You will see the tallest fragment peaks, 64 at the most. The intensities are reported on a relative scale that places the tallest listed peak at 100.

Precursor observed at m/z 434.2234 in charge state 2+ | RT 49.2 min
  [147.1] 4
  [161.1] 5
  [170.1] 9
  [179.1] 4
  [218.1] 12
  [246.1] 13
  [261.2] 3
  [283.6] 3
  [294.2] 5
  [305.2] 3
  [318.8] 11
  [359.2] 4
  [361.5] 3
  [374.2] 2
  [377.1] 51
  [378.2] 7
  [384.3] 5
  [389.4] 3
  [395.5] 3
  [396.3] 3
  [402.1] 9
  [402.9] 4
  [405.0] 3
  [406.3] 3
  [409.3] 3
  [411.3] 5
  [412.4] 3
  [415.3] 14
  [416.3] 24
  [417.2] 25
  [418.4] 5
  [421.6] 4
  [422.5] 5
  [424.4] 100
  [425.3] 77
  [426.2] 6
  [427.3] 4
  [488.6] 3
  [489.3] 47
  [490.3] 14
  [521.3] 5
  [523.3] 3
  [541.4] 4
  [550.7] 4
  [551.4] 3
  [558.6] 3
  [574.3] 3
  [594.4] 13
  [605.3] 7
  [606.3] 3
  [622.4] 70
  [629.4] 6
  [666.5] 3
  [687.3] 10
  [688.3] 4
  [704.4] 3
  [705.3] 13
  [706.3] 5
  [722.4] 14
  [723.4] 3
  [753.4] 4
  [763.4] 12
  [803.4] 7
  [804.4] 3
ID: NMTNIFK (90%)
Modified residues: none
Calculated monoisotopic mass: 866.4320 Da
Explained intensity: 24%
Backbone bonds with an ion: 5 of 6
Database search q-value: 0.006
Protein match: Protein translocase subunit SecA 1 (secA1, Q18CN0)
Neutral mass: 866.432 Da
Residues whose order the peaks leave open: N4-I5
Annotation: 147.1 -> y1, 218.1 -> a2, 246.1 -> b2, 294.2 -> y2, 377.1 -> y6++, 521.3 -> y4, 574.3 -> b5, 622.4 -> y5, 704.4 -> b6-NH3, 753.4 -> y6

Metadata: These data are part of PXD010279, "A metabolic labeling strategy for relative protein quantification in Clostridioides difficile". Biological source: Clostridioides difficile 630. Sample details: strain: 630Δerm; material: cells; extract: cytosolic protein fraction; medium: brain heart infusion (BHI) complex medium; time: late exponential phase; internal standard: 15N-labelled cells grown on 15N-CDCM. The protease here was trypsin. Mass spectrometer: LTQ Orbitrap Velos. Fragmentation method: CID. Expect fragment mass errors of up to 0.5 m/z.